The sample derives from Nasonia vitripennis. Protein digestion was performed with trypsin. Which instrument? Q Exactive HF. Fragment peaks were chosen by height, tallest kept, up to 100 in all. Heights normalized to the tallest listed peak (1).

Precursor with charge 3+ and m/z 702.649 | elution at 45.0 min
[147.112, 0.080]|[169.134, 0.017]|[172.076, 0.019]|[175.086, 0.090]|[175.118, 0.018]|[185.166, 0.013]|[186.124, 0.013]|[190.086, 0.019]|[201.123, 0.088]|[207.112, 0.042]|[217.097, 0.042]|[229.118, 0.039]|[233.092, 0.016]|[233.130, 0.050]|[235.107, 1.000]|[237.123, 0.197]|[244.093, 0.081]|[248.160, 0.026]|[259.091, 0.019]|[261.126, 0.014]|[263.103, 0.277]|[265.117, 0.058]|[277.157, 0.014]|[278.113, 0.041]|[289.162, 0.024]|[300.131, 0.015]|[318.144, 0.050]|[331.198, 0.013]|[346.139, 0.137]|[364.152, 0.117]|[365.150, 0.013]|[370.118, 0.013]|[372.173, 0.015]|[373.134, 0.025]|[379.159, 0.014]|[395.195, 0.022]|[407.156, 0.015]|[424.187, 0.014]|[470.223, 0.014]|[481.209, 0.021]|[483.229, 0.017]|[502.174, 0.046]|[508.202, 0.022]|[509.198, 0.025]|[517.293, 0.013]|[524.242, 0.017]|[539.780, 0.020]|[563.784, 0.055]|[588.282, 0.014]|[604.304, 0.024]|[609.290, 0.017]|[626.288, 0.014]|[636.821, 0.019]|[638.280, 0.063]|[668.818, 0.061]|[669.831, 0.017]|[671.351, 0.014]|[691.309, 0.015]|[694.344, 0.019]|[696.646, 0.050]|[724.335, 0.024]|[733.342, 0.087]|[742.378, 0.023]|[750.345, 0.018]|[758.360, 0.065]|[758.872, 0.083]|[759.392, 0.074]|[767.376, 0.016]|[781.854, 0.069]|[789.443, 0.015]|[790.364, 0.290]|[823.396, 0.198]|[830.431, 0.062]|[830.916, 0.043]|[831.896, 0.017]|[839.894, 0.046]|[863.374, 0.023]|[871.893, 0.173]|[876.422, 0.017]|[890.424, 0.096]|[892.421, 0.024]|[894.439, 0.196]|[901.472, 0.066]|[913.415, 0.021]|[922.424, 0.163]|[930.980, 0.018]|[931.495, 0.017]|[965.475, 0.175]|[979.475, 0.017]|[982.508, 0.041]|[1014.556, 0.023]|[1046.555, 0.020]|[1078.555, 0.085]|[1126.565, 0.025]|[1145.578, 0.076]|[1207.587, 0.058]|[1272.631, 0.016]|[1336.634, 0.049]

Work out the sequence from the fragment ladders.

With m/z 702.649 and charge 3+, the precursor has a neutral mass of 2104.925 Da.

Reading from the C-terminal end, the y series starts at water plus a proton (19.018):
y1 147.112: +128.094 = K
y2 248.160: +101.048 = T
y3 395.195: +147.035 = M(+15.99)
y4 524.242: +129.047 = E
y5 638.280: +114.038 = N
y7 823.396: +185.116 = maybe G + K; order not shown
y8 894.439: +71.043 = A
y9 965.475: +71.036 = A
y10 1078.555: +113.080 = L/I
y11 1207.587: +129.032 = E
y12 1336.634: +129.047 = E
MH+ exceeds the last y ion by 769.30, corresponding to unidentified residues

Reading from the N-terminal end, the b series starts at a proton (1.007):
b2 263.103: +262.096 = maybe D + F, or M + M; order not shown
b3 364.152: +101.049 = T

b 364.152 plus y 1336.634 differs from the neutral mass plus two protons by 406.15 = unidentified residues

Putting the steps together: [gap 262.096]T[gap 406.15]EELAA[gap 185.116]NEM[Oxidation]TK. This is not a full sequence. L = Leu or Ile.

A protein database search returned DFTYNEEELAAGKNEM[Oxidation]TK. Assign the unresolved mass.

- DF: calculated 262.095, observed 262.096
- YNE: calculated 406.149, observed 406.15
- GK: calculated 185.116, observed 185.116
Its calculated mass is 2104.926 Da, and the precursor gives 2104.925.

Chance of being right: 99%
Fragment assignments: 147.112 = y1; 186.124 = GK internal; 235.107 = a2; 237.123 = TY-CO internal; 244.093 = NE internal; 248.160 = y2; 259.091 = EE internal; 263.103 = b2; 265.117 = TY internal; 278.113 = YN internal; 331.198 = y3-CH4SO; 346.139 = b3-H2O; 364.152 = b3; 372.173 = EEL internal; 373.134 = NEE internal; 379.159 = TYN internal; 395.195 = y3; 407.156 = YNE internal; 502.174 = NEEE internal; 508.202 = TYNE internal; 509.198 = b4-H2O; 524.242 = y4; 539.780 = y10^2; 604.304 = y11^2; 636.821 = y12-CH4SO^2; 638.280 = y5; 668.818 = y12^2; 696.646 = precursor-H2O^3; 724.335 = y13-H2O^2; 733.342 = y13^2; 781.854 = y14-NH3^2; 790.364 = y14^2; 823.396 = y7; 830.431 = y8-CH4SO; 839.894 = y15-CH4SO^2; 863.374 = y15-NH3^2; 871.893 = y15^2; 876.422 = y8-H2O; 890.424 = y16-CH4SO^2; 894.439 = y8; 901.472 = y9-CH4SO; 913.415 = y16-H2O^2; 922.424 = y16^2; 965.475 = y9; 1014.556 = y10-CH4SO; 1078.555 = y10; 1207.587 = y11; 1336.634 = y12